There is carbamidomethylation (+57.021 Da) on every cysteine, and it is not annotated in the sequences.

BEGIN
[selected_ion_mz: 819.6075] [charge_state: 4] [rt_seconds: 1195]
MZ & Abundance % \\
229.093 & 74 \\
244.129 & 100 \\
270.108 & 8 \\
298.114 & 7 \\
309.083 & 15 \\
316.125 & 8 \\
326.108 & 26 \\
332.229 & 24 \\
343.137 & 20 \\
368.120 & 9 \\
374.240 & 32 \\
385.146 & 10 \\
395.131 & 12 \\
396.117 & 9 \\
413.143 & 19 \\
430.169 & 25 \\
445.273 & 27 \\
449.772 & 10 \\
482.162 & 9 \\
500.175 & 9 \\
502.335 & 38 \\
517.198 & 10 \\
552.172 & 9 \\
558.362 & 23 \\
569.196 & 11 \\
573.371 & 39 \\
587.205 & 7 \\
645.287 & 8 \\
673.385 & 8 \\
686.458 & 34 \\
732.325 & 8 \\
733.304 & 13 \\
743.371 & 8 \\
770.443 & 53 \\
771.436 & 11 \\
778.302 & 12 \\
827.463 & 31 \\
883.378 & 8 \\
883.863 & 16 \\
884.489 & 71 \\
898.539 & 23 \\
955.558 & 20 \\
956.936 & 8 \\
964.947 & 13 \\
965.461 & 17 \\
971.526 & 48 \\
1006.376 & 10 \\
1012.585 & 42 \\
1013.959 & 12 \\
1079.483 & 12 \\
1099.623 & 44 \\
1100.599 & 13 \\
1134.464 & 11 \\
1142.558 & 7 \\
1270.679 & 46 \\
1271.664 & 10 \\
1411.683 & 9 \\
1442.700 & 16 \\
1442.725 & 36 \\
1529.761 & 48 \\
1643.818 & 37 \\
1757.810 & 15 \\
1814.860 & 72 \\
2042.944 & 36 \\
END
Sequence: NNNSSSSSNNNNNNGNNSGNGNSGGPDLAGLGKK
Confidence in the match: 90%
Mass error: -5.2 ppm | Intensity explained: 38% | Bonds covered: 15 of 33 | Protein's organism: Sordaria macrospora
What each peak is: 332.229 is y_3, 502.335 is y_5, 573.371 is y_6, 686.458 is y_7, 898.539 is y_9, 449.772 is y_9 2+, 955.558 is y_10, 1012.585 is y_11, 1099.623 is y_12, 1270.679 is y_14, 229.093 is b_2, 343.137 is b_3, 430.169 is b_4, 517.198 is b_5, 778.302 is b_8, 1006.376 is b_10, 326.108 is b_3-NH3, 413.143 is b_4-NH3, 500.175 is b_5-NH3, 587.205 is b_6-NH3, 270.108 is int. GPD, 298.114 is int. NNS-H2O, 316.125 is int. NNS

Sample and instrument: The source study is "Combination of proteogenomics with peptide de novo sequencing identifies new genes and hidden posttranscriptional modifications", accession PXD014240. The specimen is from Sordaria macrospora. Recorded for this sample: strain: R19027 (wild type); genotype: wild type; genome: PRJNA391581; material: mycelium; time: 7 days; medium: BMM liquid medium; method: trypsin digestion, pH 8. Proteins were cut into peptides with trypsin.